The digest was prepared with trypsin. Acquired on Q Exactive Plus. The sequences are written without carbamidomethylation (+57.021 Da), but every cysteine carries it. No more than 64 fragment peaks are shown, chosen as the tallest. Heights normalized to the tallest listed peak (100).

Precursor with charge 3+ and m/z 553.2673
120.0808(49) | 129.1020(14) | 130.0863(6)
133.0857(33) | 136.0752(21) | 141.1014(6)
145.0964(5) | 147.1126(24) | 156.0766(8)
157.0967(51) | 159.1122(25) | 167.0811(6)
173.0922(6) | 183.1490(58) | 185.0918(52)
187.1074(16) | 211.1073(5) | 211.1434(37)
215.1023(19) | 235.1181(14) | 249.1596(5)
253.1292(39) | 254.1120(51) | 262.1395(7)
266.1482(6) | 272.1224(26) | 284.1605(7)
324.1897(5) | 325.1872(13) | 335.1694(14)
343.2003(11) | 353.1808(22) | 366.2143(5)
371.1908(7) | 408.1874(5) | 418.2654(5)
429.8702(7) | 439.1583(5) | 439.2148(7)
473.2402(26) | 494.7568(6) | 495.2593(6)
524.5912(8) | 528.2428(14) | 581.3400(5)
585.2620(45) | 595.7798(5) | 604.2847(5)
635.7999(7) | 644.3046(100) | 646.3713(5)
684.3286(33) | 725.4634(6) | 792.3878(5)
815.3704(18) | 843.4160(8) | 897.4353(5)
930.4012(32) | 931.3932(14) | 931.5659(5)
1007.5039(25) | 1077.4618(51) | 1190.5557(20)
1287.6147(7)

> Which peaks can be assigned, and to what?
644.3046,y11(2+)
183.1490,internal-PL-28
185.0918,b2
254.1120,b3-18
157.0967,a2
1077.4618,y9
120.0808,imm(F)
585.2620,y5
211.1434,internal-PL
684.3286,y6
930.4012,y8
272.1224,b3
473.2402,internal-PLFD
159.1122,internal-SV-28
147.1126,y1
353.1808,b4-18
1190.5557,y10
815.3704,y7
187.1074,internal-SV
129.1020,y1-18
528.2428,y4
843.4160,b8
1287.6147,y11
635.7999,y11-17(2+)
262.1395,y2
284.1605,internal-PSV
371.1908,b4
167.0811,b2-18
130.0863,y1-17
266.1482,internal-PSV-18
595.7798,y10(2+)
581.3400,b6
439.1583,internal-GHED
408.1874,y7(2+)

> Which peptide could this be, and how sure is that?
SPSVPLFDMVGHEDK (confident, 99%)

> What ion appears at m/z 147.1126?
Peak at m/z 147.1126, assigned y1: the last residue (K), charge 1+.

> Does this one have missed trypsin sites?
The peptide contains none.

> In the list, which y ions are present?
y1, y2, y4, y5, y6, y7, y8, y9, y10 and y11.